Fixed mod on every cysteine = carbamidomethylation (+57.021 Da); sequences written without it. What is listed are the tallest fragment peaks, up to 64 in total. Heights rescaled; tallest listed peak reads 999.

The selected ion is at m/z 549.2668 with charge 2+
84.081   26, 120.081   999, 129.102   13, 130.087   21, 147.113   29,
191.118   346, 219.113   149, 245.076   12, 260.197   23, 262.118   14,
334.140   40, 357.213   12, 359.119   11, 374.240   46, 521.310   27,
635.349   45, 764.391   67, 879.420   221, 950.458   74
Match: FADENFNLK
Probability: 0.99
Formula: C50H72N12O16; Monoisotopic mass: 1096.5189 Da; Mass error: +0.1 ppm; Matched intensity: 100%; Cleavages seen: 8 of 8; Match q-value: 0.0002; Source protein: Peptidyl-prolyl cis-trans isomerase (NEMVEDRAFT_v1g237586, A7SXN2); Residues: 82-90; Organism: Nematostella vectensis; Residues whose order the peaks leave open: none
Marked peaks:
84.081   26 immonium K-NH3, 120.081   999 immonium F, 129.102   13 y_1-H2O, 130.087   21 y_1-NH3, 147.113   29 y_1,
191.118   346 a_2, 219.113   149 b_2, 245.076   12 internal DE, 260.197   23 y_2, 262.118   14 internal NF,
334.140   40 b_3, 357.213   12 y_3-NH3, 359.119   11 internal DEN, 374.240   46 y_3, 521.310   27 y_4,
635.349   45 y_5, 764.391   67 y_6, 879.420   221 y_7, 950.458   74 y_8

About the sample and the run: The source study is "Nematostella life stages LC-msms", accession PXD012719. The sample was taken from Nematostella vectensis. The proteins underwent trypsin digestion. The measurements were made on Q Exactive. Processing: isotope clusters collapsed and converted to charge 1; other peaks left as measured.